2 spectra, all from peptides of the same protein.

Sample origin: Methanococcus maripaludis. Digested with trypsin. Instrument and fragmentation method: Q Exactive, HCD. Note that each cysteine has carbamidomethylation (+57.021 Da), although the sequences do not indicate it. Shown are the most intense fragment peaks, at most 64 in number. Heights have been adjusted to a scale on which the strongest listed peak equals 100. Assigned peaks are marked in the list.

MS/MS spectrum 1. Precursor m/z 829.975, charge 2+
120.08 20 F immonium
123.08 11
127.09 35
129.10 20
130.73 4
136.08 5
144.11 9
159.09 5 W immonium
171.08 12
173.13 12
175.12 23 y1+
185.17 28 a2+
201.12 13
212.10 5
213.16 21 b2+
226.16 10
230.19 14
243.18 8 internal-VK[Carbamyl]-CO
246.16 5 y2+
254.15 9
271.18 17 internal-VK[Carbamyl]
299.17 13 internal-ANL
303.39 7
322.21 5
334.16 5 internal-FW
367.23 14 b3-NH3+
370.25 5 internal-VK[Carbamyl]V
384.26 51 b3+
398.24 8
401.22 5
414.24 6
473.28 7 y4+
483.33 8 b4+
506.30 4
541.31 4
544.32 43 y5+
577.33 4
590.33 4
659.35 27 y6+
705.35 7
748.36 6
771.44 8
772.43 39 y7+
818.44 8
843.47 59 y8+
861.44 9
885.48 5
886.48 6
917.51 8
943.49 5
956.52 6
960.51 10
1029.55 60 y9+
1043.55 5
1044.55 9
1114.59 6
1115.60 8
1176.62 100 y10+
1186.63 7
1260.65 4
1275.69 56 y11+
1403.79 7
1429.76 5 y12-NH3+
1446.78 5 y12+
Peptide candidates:
1) IVK[Carbamyl]VFWALDANLAR	fairly high, 90%

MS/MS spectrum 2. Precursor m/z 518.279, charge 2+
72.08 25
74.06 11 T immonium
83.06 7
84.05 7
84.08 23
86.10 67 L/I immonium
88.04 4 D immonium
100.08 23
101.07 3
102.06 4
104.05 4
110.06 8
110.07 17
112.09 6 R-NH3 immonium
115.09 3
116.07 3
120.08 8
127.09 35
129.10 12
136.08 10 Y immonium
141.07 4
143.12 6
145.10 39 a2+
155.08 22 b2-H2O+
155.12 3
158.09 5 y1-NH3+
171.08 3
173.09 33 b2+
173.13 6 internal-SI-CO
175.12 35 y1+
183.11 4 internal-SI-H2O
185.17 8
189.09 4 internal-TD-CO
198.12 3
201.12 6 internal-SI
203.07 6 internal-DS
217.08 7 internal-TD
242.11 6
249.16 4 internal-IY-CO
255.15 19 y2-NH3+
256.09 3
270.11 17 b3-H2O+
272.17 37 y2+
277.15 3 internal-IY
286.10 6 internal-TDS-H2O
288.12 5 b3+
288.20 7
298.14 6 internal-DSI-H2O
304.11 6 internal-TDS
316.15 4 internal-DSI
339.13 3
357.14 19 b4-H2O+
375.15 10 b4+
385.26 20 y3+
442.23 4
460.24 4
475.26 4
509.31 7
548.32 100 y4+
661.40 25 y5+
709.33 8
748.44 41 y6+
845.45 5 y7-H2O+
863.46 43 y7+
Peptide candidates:
1) ATDSIYIPR	high, 99%

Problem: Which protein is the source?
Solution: A-type ATP synthase subunit A (atpA, Q6LYE7).

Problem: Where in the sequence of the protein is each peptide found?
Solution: ATDSIYIPR (97-105), IVKVFWALDANLAR (408-421).

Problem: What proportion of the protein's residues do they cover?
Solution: Residue count: 23 covered of 586 total (4%).